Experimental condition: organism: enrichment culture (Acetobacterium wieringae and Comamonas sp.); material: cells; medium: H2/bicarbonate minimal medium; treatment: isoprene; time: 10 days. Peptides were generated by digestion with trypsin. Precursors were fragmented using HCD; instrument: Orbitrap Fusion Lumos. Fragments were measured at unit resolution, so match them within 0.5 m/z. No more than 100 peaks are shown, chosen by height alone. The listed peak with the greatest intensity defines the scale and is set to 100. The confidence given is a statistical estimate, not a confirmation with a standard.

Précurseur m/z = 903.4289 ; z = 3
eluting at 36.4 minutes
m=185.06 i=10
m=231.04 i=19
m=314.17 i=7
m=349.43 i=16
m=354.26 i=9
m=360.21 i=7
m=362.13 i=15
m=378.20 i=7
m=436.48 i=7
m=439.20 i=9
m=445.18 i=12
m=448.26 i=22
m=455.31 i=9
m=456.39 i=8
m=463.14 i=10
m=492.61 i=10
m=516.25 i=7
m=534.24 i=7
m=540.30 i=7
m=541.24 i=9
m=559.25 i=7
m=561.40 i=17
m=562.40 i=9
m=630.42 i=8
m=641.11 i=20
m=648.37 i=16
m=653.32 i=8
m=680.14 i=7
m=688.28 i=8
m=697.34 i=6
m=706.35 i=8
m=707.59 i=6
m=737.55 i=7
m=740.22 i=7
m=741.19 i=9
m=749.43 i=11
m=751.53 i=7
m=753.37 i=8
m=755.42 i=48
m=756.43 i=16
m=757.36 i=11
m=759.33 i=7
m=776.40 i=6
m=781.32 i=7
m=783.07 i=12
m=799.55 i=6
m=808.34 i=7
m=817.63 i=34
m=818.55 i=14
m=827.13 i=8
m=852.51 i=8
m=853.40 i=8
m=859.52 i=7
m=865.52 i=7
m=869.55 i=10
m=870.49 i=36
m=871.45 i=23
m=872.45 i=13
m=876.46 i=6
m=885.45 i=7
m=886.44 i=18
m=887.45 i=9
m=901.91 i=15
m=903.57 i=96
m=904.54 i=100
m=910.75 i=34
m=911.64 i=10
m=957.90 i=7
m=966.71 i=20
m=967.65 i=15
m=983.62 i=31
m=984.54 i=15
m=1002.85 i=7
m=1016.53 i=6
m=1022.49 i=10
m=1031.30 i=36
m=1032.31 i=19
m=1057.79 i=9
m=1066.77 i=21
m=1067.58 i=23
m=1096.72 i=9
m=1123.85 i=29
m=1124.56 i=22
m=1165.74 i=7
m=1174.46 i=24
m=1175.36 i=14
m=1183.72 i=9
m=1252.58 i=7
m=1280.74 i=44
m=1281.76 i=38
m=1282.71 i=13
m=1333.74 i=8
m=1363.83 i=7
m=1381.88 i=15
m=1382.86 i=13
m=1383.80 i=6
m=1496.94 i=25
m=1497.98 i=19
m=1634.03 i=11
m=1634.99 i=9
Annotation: y(4) = 448.26; y(5) = 561.40; y(7) = 755.42; y(8) = 870.49; y(9) = 983.62; y(10) = 1096.72; y(11) = 1183.72; y(12) = 1280.74; y(12) 2+ = 641.11; y(13) = 1381.88; y(14) = 1496.94; y(15) 2+ = 817.63; y(16) 2+ = 910.75; y(18) 2+ = 1002.85; y(19) 2+ = 1031.30; y(20) 2+ = 1066.77; y(21) 2+ = 1123.85; y(22) 2+ = 1174.46; y(23) 3+ = 827.13; b(2) = 231.04; b(3) = 362.13; b(4) = 463.14; b(6) = 648.37; b(8) = 776.40; y(8)-H2O = 852.51; b(4)-H2O = 445.18; b(5)-H2O = 559.25; b(7)-NH3 = 688.28; b(8)-NH3 = 759.33; y(7) isotope = 756.43; y(9) isotope = 984.54; y(12) isotope = 1281.76; y(13) isotope = 1382.86; y(14) isotope = 1497.98
Putative peptide: DDMTNAGAIWHDTPSIIDGHIVSSR (secure, 99%)
Monoisotopic mass: 2707.2660 Da; Precursor mass error: -0.4 ppm; Bond coverage: 19 of 24; Observed mass: 2707.265 Da; Residues the ladder does not order: G19-H20, V22-R25